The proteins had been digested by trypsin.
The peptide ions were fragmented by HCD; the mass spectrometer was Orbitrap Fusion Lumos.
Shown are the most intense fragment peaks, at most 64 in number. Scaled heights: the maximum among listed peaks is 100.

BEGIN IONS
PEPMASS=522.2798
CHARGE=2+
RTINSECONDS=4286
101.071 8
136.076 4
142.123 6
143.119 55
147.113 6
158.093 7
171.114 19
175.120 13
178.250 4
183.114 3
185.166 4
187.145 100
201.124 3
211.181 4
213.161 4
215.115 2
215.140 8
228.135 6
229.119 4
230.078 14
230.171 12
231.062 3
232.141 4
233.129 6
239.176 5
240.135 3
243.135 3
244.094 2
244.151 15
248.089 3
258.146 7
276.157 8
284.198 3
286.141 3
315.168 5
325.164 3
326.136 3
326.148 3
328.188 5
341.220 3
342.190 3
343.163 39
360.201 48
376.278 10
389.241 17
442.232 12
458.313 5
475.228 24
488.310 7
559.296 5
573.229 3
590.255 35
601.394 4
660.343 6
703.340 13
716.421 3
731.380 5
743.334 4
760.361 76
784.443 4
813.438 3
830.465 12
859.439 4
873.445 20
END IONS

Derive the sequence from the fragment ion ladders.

The precursor has m/z 522.2798 and charge 2+, which gives a neutral mass of 1042.545 Da.

With water plus a proton (19.018) as the starting point, the y ladder from the C-terminus reads:
y1 175.120: +156.102 = R
y2 232.141: +57.021 = G
y3 360.201: +128.060 = Q
y4 475.228: +115.027 = D
y5 590.255: +115.027 = D
y6 703.340: +113.085 = L/I
y7 760.361: +57.021 = G
y8 873.445: +113.084 = L/I
From the last y ion to the intact peptide (MH+): 170.11 = a gap that could be A + V, or G + L/I

b-ion series, N-terminus onward, starting at 1.007 (a proton):
b2 171.114: +170.107 = a gap that could be A + V, or G + L/I
b3 284.198: +113.084 = L/I
b4 341.220: +57.022 = G

Partial sequence: (170.107 Da)LGLDDQGR. Read L as L or I.

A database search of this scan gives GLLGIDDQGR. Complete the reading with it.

- GL: calculated 170.106, observed 170.107
Calculated mass 1042.541 Da; observed 1042.545 Da.

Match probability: 99%
Fragment assignments: imm(Q) (101.07) | a2+ (143.12) | y1-NH3+ (158.09) | b2+ (171.11) | y1+ (175.12) | internal ID-CO (201.12) | y2-NH3+ (215.12) | internal ID (229.12) | internal DD (231.06) | y2+ (232.14) | internal DQ (244.09) | b3+ (284.20) | internal GID (286.14) | b4+ (341.22) | y3-H2O+ (342.19) | y3+ (360.20) | y4+ (475.23) | y5-NH3+ (573.23) | y5+ (590.26) | y6+ (703.34) | y7-NH3+ (743.33) | y7+ (760.36) | y8+ (873.45)